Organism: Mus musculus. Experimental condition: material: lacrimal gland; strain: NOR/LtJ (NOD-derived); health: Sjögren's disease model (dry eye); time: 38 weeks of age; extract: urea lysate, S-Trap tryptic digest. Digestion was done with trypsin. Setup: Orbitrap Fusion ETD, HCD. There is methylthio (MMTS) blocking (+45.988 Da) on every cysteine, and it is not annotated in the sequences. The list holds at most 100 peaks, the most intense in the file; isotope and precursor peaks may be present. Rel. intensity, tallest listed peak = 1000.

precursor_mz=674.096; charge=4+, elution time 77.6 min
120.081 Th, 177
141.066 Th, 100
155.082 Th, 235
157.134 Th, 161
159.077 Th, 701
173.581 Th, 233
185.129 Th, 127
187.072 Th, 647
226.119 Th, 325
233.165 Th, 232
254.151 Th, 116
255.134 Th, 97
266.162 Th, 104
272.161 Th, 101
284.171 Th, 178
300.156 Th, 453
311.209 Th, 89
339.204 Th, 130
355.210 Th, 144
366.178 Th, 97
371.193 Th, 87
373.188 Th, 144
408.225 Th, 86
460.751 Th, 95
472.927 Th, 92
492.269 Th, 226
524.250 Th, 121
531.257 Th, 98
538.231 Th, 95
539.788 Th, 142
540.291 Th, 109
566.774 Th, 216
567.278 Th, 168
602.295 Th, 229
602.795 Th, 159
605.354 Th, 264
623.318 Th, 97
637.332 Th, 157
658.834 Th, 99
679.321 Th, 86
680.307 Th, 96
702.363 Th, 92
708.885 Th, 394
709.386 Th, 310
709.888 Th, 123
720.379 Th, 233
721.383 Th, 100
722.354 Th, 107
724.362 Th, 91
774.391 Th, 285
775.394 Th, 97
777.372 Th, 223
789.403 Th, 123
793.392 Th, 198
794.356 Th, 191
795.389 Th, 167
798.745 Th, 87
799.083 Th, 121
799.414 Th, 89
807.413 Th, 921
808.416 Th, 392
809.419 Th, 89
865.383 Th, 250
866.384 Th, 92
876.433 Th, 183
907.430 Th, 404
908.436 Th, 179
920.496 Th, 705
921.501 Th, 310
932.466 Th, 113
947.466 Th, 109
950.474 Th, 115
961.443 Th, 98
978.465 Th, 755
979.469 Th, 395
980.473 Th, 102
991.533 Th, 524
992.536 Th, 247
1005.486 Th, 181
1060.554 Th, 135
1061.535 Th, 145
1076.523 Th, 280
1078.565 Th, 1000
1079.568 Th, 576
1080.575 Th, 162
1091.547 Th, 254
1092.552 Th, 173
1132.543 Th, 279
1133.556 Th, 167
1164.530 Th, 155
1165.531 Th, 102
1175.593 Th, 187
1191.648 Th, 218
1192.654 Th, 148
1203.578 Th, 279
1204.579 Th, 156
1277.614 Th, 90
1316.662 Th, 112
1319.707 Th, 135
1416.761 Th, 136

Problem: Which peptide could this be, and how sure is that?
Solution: DALANAAGHLDDLPGALSALSDLHAHK (very strong)

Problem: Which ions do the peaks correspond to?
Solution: 155.082 internal PG, 157.134 internal AL-28, 159.077 a2, 185.129 internal AL, 187.072 b2, 226.119 internal PGA, 266.162 y2-18, 272.161 a3, 284.171 y2, 300.156 b3, 339.204 internal LPGA, 355.210 y3, 366.178 internal HLD, 371.193 b4, 460.751 y8^2, 472.927 y14^3, 492.269 y4, 539.788 y10^2, 540.291 y10^2 isotope, 605.354 y5, 679.321 b14-17^2, 702.363 y6-18, 708.885 y14^2, 709.386 y14^2 isotope, 709.888 y14^2 2nd isotope, 720.379 y6, 721.383 y6 isotope, 789.403 y7-18, 798.745 y24^3, 799.083 y24^3 isotope, 799.414 y24^3 2nd isotope, 807.413 y7, 808.416 y7 isotope, 809.419 y7 2nd isotope, 920.496 y8, 921.501 y8 isotope, 991.533 y9, 992.536 y9 isotope, 1060.554 y10-18, 1061.535 y10-17, 1078.565 y10, 1079.568 y10 isotope, 1080.575 y10 2nd isotope, 1164.530 b12, 1165.531 b12 isotope, 1191.648 y11, 1192.654 y11 isotope, 1277.614 b13, 1319.707 y13, 1416.761 y14